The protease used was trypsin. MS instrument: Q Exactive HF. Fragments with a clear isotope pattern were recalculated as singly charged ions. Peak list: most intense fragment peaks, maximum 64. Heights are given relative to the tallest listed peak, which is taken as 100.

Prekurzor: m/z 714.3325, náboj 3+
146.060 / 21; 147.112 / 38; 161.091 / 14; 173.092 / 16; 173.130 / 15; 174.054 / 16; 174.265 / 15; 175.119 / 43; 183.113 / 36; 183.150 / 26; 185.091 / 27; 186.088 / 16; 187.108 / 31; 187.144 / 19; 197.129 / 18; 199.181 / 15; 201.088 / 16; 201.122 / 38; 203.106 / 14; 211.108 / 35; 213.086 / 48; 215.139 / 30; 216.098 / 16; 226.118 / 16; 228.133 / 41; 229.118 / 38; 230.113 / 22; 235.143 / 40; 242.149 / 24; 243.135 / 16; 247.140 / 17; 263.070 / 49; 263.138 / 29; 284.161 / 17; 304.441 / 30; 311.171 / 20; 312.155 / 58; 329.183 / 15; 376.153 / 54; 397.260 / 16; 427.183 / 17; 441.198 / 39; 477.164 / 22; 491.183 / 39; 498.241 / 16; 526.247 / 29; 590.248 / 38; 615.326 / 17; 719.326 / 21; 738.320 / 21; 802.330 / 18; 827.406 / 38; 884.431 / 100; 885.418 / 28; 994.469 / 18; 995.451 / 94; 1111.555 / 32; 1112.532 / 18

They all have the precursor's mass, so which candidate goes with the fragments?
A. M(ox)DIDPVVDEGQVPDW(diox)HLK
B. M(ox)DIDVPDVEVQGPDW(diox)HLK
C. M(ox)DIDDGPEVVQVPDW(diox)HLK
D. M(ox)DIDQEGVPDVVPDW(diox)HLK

(B)
b and y ions matched to peaks: 8 for A, 11 for B, 7 for C and 7 for D.

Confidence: 90%
Interpreted peaks: 147.11 is y(1); 263.07 is b(2); 312.16 is b(3)-CH4SO; 376.15 is b(3); 397.26 is y(3); 427.18 is b(4)-CH4SO; 441.20 is int. PDVE; 491.18 is b(4); 498.24 is y(8)-NH3^2; 590.25 is b(5); 615.33 is y(4); 719.33 is y(12)-NH3^2; 802.33 is b(7); 827.41 is y(6); 884.43 is y(7); 994.47 is y(8)-H2O; 995.45 is y(8)-NH3; 1111.56 is y(9)